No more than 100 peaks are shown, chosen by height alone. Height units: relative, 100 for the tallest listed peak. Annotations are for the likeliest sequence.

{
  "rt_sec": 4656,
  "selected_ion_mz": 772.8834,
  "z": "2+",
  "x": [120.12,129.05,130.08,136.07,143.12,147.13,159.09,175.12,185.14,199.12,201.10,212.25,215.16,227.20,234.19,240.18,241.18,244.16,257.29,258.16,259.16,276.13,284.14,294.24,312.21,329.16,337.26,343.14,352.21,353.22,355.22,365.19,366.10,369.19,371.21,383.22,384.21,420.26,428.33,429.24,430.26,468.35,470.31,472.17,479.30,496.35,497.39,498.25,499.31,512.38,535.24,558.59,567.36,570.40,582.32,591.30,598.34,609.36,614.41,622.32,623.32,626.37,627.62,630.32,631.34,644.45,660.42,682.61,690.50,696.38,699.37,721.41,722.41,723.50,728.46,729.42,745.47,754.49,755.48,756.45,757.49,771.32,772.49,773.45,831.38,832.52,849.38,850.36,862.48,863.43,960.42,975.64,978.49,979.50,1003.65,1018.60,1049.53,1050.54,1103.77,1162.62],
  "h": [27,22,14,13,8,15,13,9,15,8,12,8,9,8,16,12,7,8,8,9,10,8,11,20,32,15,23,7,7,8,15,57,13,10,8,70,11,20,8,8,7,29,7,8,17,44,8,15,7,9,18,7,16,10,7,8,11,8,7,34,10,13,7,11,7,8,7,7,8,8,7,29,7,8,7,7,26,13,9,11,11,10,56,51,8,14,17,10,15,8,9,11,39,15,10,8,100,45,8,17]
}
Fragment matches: 147.13 y1 | 234.19 y2 | 420.26 y3 | 535.24 y4 | 622.32 y5 | 721.41 y6 | 849.38 y7 | 978.49 y8 | 1049.53 y9 | 1162.62 y10 | 312.21 b3 | 383.22 b4 | 496.35 b5 | 567.36 b6 | 696.38 b7 | 129.05 y1-H2O | 294.24 b3-H2O | 365.19 b4-H2O | 479.30 b5-NH3 | 284.14 a3 | 355.22 a4 | 468.35 a5 | 159.09 imm. W | 384.21 b4 13C | 497.39 b5 13C | 623.32 y5 13C | 722.41 y6 13C | 850.36 y7 13C | 979.50 y8 13C | 1050.54 y9 13C
Rank 1: (-17.03)-QLSAIAEQVSDWSK (confidence 0.99)
PTMs: cyclisation to pyroglutamate on the N-terminus
Elemental formula: C68H105N17O24
Calculated mass: 1543.7518 Da
Precursor mass error: +0.3 ppm
Share of listed intensity explained: 49%
Backbone bonds with an ion: 11 of 13
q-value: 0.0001
Neutral mass: 1543.752 Da

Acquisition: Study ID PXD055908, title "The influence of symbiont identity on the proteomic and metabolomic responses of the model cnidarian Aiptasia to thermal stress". Origin (species): Exaiptasia diaphana. Recorded for this sample: material: host tissue fraction (symbionts removed). The digestion used trypsin. Acquired on Orbitrap Fusion Lumos with HCD. Fragment m/z values are accurate only to about 0.5.